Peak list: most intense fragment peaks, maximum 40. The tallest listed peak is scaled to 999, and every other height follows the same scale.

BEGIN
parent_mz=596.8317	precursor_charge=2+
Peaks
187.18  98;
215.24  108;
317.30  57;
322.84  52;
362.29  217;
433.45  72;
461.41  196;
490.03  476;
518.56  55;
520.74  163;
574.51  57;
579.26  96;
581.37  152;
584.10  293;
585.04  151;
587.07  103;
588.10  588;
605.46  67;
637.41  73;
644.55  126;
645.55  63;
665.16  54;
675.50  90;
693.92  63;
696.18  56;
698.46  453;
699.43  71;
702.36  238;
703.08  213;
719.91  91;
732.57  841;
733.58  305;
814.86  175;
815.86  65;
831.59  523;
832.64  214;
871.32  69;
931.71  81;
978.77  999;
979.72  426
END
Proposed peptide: TLFVGTNVVDK, probability 0.99
Modifications: none | Formula: C54H89N13O17 | Calculated mass: 1191.6499 Da | Precursor error: -0.9 ppm | Intensity explained: 58%
Fragment matches:
mz,ion
187.18,a2
215.24,b2
362.29,b3
433.45,a4
461.41,b4
490.03,y9++
518.56,b5
574.51,y5
588.10,prec-H2O++
675.50,y6
732.57,y7
831.59,y8
931.71,b9
978.77,y9
979.72,y9 13C

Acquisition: The sample was taken from Selaginella moellendorffii. Recorded for this sample: run type: fraction series; material: green tissue; extract: native protein extract, size exclusion chromatography; fraction: SEC fraction 26. The protease here was trypsin. Mass spectrometer: Orbitrap Fusion Lumos. MS2 resolution: low (0.5 m/z tolerance).